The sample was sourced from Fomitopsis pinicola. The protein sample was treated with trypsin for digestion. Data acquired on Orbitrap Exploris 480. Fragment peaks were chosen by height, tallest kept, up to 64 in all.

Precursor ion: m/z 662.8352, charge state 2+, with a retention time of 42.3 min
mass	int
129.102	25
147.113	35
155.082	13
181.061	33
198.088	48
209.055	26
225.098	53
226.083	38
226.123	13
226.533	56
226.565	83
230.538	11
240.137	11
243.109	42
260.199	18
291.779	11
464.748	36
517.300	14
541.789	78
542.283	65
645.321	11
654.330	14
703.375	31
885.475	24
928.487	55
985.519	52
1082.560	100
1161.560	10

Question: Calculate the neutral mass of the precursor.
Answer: Computed: 1323.656 Da. Method: (m/z − 1.00728) × 2.

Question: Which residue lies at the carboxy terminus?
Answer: Lysine, written K.

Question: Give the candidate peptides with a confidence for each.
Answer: QNPGPQWEQLK
Certainty: very strong

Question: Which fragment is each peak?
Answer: 129.102: y1-H2O | 147.113: y1 | 155.082: internal PG | 225.098: b2-H2O | 226.083: b2-NH3 | 243.109: b2 | 260.199: y2 | 464.748: y7^2 | 517.300: y4 | 541.789: y9^2 | 654.330: parent-NH3^2 | 703.375: y5 | 928.487: y7 | 985.519: y8 | 1082.560: y9

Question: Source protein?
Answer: GroES-like protein (DAEQUDRAFT_708528, A0A165R9F4, Daedalea quercina), residues 219 to 229 (shared; other genes: 1).

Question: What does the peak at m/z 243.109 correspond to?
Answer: m/z 243.109 is identified as b2, representing the first 2 residues (QN), charge 1+.

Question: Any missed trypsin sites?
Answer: The peptide contains none.

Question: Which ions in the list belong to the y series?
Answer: y1, y2, y4, y5, y7, y8 and y9.